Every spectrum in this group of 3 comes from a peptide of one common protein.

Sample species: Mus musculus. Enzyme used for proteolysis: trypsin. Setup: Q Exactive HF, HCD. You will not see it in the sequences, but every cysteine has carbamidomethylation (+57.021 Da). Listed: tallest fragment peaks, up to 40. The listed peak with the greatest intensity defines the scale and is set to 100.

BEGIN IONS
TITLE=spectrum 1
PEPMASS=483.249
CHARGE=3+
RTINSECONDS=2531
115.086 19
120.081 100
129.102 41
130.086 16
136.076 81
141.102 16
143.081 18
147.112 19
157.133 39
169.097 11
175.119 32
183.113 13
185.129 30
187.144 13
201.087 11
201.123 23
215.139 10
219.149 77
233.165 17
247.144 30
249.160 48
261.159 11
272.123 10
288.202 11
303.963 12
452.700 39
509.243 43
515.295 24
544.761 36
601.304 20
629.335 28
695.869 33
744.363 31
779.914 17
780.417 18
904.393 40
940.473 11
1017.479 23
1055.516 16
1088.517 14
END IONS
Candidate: VFLALCDNPKDR
Estimated confidence: 0.99
Peak identities: 175.119 = y1 | 515.295 = y4 | 629.335 = y5 | 744.363 = y6 | 904.393 = y7 | 452.700 = y7^2 | 1017.479 = y8 | 509.243 = y8^2 | 1088.517 = y9 | 544.761 = y9^2 | 601.304 = y10^2 | 247.144 = b2 | 219.149 = a2 | 157.133 = internal LA-CO | 185.129 = internal LA | 233.165 = internal FL-CO | 261.159 = internal FL | 120.081 = Imm-F

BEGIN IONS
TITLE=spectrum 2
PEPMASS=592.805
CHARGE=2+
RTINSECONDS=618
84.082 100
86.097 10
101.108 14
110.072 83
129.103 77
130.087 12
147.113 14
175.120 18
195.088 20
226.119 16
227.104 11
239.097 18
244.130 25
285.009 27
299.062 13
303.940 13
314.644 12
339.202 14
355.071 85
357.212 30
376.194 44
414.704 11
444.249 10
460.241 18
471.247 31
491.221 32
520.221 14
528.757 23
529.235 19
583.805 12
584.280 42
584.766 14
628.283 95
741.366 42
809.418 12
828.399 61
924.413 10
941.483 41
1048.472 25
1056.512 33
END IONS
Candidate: KDLSIHDNSR
Estimated confidence: 0.99
Peak identities: 175.120 = y1 | 376.194 = y3 | 491.221 = y4 | 628.283 = y5 | 314.644 = y5^2 | 741.366 = y6 | 828.399 = y7 | 414.704 = y7^2 | 941.483 = y8 | 471.247 = y8^2 | 1056.512 = y9 | 528.757 = y9^2 | 244.130 = b2 | 357.212 = b3 | 444.249 = b4 | 809.418 = b7 | 226.119 = b2-H2O | 227.104 = b2-NH3 | 339.202 = b3-H2O | 101.108 = a1 | 583.805 = precursor-H2O^2 | 84.082 = Imm-K-NH3 | 86.097 = Imm-L/I | 110.072 = Imm-H

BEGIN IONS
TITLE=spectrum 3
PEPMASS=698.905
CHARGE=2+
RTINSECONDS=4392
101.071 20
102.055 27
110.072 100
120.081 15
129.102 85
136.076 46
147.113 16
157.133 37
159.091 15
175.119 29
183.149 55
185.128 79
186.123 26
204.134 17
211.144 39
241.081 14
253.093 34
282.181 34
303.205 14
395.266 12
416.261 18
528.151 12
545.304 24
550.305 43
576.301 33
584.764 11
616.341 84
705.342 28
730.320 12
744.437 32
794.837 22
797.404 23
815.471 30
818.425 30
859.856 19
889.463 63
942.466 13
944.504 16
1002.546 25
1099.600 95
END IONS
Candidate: ALIPLALEGTDVGK
Estimated confidence: 0.99
Peak identities: 147.113 = y1 | 204.134 = y2 | 303.205 = y3 | 576.301 = y6 | 705.342 = y7 | 818.425 = y8 | 889.463 = y9 | 1002.546 = y10 | 1099.600 = y11 | 550.305 = y11^2 | 185.128 = b2 | 395.266 = b4 | 129.102 = y1-H2O | 186.123 = y2-H2O | 157.133 = a2 | 282.181 = internal PLA | 102.055 = Imm-E

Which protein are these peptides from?
Protein unc-45 homolog B (Unc45b, Q8CGY6).

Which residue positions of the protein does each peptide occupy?
KDLSIHDNSR (310-319), VFLALCDNPKDR (656-667), ALIPLALEGTDVGK (678-691).

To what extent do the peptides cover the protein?
Sequence coverage: 36/931 residues, 4%.